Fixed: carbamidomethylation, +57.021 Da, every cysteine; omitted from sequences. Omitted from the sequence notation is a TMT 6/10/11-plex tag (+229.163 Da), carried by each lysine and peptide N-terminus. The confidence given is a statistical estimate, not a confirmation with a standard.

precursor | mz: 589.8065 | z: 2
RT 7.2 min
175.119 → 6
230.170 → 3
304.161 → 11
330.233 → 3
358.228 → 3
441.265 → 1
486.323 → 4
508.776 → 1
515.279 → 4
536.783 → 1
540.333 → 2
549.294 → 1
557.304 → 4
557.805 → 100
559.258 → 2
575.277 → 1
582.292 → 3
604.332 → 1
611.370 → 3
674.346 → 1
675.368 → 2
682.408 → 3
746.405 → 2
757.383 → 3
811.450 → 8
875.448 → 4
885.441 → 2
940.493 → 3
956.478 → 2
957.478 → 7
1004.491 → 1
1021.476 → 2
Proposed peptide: QM[+15.9949]VAAEER
Certainty: 99%
Competing matches: nothing close
Molecular formula: C45[13C]4H84N13[15N]O17S
Monoisotopic mass: 1177.5964 Da
Explained intensity: 82%
Bonds covered: 7 of 7
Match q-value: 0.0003
Protein match: Putative mitochondrion protein (CTHT_0058180, G0SCR7)
Residues: 214-221
Precursor neutral mass: 1177.598 Da
Residues the ladder does not order: none
Interpreted peaks:
| m/z | ion |
|---|---|
| 175.12 | y_1 |
| 230.17 | cleaved tag |
| 304.16 | y_2 |
| 330.23 | a_1 |
| 358.23 | b_1 |
| 441.27 | b_2-CH4SO |
| 540.33 | b_3-CH4SO |
| 557.81 | prec-CH4SO++ |
| 575.28 | y_5 |
| 604.33 | b_3 |
| 611.37 | b_4-CH4SO |
| 674.35 | y_6 |
| 675.37 | b_4 |
| 682.41 | b_5-CH4SO |
| 746.41 | b_5 |
| 757.38 | y_7-CH4SO |
| 811.45 | b_6-CH4SO |
| 875.45 | b_6 |
| 940.49 | b_7-CH4SO |
| 1004.49 | b_7 |

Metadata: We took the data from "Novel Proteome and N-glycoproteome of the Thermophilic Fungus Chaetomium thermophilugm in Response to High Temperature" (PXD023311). The sample originates from Thermochaetoides thermophila. Mycelium ground in liquid nitrogen, phenol extraction, trypsin digestion, TMT-10plex labelling, high-pH reversed-phase fractionation; HILIC glycopeptide enrichment with PNGase F deglycosylation; nanoLC-MS/MS data-dependent acquisition on Orbitrap. Conditions of this sample: strain: CGMCC 3.17990; material: mycelium; medium: CCM medium; time: 3 days growth; temperature: 30, 50 and 55 °C mixed in one TMT set; fraction: 4. Digestion of the proteins employed trypsin. Instrument = Q Exactive Plus; fragmentation = HCD.